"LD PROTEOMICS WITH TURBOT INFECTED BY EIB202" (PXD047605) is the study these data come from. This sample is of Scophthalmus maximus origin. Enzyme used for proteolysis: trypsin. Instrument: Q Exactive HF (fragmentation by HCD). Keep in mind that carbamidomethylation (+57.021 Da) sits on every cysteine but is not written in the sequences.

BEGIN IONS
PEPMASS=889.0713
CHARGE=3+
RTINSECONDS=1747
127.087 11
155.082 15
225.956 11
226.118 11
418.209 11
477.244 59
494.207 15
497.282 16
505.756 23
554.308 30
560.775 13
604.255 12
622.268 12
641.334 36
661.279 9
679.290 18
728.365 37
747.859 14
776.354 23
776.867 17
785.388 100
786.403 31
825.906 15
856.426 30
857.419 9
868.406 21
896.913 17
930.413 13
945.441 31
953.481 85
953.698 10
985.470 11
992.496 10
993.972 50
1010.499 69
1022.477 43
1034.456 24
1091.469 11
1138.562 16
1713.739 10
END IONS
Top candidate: GFTGMQGPPGPSGPSGDQGPAGSSGPAGPR
P(correct): 99%
Mods: none | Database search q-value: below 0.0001
Identified fragments: y5 497.282, y6 554.308, y7 641.334, y8 728.365, y9 785.388, y10 856.426, y11 953.481, y11^2 477.244, y12 1010.499, y12^2 505.756, y13 1138.562, y17^2 747.859, y20^2 868.406, y21^2 896.913, y22^2 945.441, y23^2 993.972, y24^2 1022.477, b5 494.207, b6 622.268, b7 679.290, b8 776.354, b10 930.413, y12-18 992.496, y13-18^2 560.775, y23-17^2 985.470, b6-18 604.255, b7-18 661.279, internal GP-28 127.087, internal GP 155.082, internal GPA 226.118